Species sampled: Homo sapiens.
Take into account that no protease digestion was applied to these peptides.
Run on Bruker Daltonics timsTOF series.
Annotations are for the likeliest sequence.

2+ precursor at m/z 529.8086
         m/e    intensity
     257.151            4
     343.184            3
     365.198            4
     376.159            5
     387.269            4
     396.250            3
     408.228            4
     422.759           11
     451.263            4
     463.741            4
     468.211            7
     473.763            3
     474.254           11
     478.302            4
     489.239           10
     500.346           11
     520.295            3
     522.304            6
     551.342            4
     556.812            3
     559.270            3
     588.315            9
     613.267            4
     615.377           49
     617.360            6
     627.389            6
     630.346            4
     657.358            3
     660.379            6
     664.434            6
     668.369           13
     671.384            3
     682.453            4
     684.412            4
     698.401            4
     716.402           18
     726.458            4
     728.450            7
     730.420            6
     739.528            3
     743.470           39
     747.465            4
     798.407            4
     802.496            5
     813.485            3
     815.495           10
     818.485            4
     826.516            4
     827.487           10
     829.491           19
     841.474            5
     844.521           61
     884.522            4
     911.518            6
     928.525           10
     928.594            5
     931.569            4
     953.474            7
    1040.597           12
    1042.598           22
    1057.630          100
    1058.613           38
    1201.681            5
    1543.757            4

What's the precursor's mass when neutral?
It comes to 1057.603 Da, via (m/z − 1.00728) × 2.

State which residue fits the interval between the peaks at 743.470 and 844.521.
Subtraction gives 101.051, which matches the residue mass of threonine (T) (101.048).

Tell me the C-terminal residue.
R, that is, arginine.

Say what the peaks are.
y3 +VLR 387.269
y4 +I 500.346
y5 +D 615.377
y6 +K 743.470
y7 +T 844.521
y7²⁺ 422.759
b5 559.270
y6-NH3 726.458
y7-H2O 826.516
y7-NH3 827.487
precursor 1058.613

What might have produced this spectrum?
1) DVTKDIVLR: 0.99

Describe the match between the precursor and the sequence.
m/z calculated: 529.8139. Resulting error: -9.9 ppm.

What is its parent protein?
Wolframin (WFS1, O76024), residues 797 to 805.

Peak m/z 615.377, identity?
At m/z 615.377 the ion is y5, which denotes the last 5 residues (DIVLR), charge 1+.

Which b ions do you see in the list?
b5.